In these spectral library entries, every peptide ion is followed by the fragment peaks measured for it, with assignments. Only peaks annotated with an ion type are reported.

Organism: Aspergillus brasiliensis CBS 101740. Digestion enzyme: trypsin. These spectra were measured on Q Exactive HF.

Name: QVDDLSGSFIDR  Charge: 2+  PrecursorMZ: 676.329
(120.080, 10) immonium F
(175.119, 38) y1
(200.139, 56) a2
(210.124, 11) b2-H2O
(211.108, 15) b2-NH3
(228.135, 16) b2
(231.062, 9) internal-DD
(325.150, 9) b3-H2O
(440.178, 28) b4-H2O
(441.162, 29) b4-NH3
(667.319, 44) precursor-H2O(2+)
(694.348, 42) y6
(763.360, 13) y7-H2O
(781.380, 100) y7
(894.469, 34) y8
(1009.493, 26) y9
(1124.516, 80) y10
Confidence: very high

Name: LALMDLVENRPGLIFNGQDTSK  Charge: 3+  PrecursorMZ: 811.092
(185.128, 95) b2
(298.211, 48) b3
(335.192, 37) y3
(360.157, 28) internal-LMD
(450.217, 18) y4
(773.894, 28) y14(2+)
(829.409, 16) y15-H2O(2+)
(838.418, 77) y15(2+)
(887.954, 80) y16(2+)
(896.414, 24) y8
(944.497, 65) y17(2+)
(993.510, 16) y18-NH3(2+)
(1002.010, 100) y18(2+)
(1059.019, 16) y19-NH3(2+)
(1067.541, 70) y19(2+)
(1124.085, 20) y20(2+)
(1276.648, 24) y12
Confidence: very high